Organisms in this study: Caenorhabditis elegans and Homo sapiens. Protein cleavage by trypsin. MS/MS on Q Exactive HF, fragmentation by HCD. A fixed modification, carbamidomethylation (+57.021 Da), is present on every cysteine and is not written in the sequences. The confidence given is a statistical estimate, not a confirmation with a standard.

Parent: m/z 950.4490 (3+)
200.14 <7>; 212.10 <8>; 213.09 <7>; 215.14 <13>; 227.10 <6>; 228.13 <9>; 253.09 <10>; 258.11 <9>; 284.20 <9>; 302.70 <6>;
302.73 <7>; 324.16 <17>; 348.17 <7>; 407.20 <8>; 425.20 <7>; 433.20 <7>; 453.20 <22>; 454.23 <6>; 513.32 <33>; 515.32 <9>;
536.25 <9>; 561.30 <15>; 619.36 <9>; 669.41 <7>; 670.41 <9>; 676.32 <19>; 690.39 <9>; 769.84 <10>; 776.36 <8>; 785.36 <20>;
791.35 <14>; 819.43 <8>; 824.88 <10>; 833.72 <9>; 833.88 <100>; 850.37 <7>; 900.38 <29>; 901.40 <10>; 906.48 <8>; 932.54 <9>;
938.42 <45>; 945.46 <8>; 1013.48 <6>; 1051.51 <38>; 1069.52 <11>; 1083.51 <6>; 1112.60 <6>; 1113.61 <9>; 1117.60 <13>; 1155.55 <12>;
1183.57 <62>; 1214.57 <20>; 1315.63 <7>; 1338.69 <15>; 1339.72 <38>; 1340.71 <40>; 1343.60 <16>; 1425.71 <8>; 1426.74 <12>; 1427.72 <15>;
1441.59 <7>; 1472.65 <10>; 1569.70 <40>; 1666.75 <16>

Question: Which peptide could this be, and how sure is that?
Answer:
  VALPTHAESYNPPEEYIFDDEERK, probability 99%

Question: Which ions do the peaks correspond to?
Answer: internal NP (212.10), internal PE (227.10), b3 (284.20), internal PPE (324.16), internal PTHA (407.20), internal PPEE (453.20), internal PTHAE (536.25), y4 (561.30), b6 (619.36), y5 (676.32), b7 (690.39), y12-H2O 2+ (776.36), y12 2+ (785.36), y6 (791.35), b8 (819.43), y13-H2O 2+ (824.88), y13 2+ (833.88), b9 (906.48), y7 (938.42), y8 (1051.51), b10 (1069.52), b11 (1183.57), y9 (1214.57), y10 (1343.60), y11 (1472.65), y12 (1569.70), y13 (1666.75)

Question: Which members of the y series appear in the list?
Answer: y4, y5, y6, y7, y8, y9, y10, y11, y12 and y13.

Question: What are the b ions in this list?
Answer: b3, b6, b7, b8, b9, b10 and b11.

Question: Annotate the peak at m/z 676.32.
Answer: Peak m/z 676.32 -> y5: the last 5 residues (DEERK), charge 1+.